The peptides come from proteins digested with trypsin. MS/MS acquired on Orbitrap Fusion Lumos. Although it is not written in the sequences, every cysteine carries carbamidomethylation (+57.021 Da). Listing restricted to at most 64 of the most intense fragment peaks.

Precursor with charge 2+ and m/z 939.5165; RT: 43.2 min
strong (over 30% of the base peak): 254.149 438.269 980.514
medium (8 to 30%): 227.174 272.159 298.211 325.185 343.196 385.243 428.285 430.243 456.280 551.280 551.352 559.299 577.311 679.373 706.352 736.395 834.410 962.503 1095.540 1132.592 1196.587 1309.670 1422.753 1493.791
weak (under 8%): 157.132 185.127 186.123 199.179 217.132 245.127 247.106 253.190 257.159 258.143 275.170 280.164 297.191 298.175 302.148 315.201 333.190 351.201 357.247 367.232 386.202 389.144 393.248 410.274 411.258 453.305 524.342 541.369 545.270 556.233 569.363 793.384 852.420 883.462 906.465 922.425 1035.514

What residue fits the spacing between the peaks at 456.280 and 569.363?
The residue mass of leucine or isoleucine (L/I) is 113.084, which matches the gap of 113.083.

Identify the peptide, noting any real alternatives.
GTILAIITDPFGKFEQK
Confidence: 99%
Not ruled out: n/a

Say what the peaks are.
980.514: y8, 254.149: b3-H2O, 438.269: b5-H2O, 456.280: b5, 430.243: internal PFGK, 1309.670: y11, 1196.587: y10, 706.352: internal PFGKFE, 736.395: y6, 551.352: b6-H2O, 551.280: y4, 428.285: a5, 272.159: b3, 298.211: internal ILA, 385.243: b4, 1095.540: y9, 1422.753: y12, 1493.791: y13, 577.311: internal PFGKF, 227.174: internal IL, 962.503: y8-H2O, 679.373: y5, 185.127: internal LA, 199.179: internal IL-CO, 245.127: internal PF, 569.363: b6, 883.462: y7, 258.143: y2-NH3, 217.132: internal PF-CO, 386.202: y3-H2O, 186.123: internal GK, 257.159: y2-H2O, 302.148: internal PFG, 275.170: y2, 541.369: a6, 357.247: a4, 367.232: b4-H2O, 157.132: internal LA-CO, 333.190: internal FGK

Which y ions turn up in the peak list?
y2, y4, y5, y6, y7, y8, y9, y10, y11, y12 and y13.

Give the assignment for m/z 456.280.
The signal at m/z 456.280 is annotated b5: the first 5 residues (GTILA), charge 1+.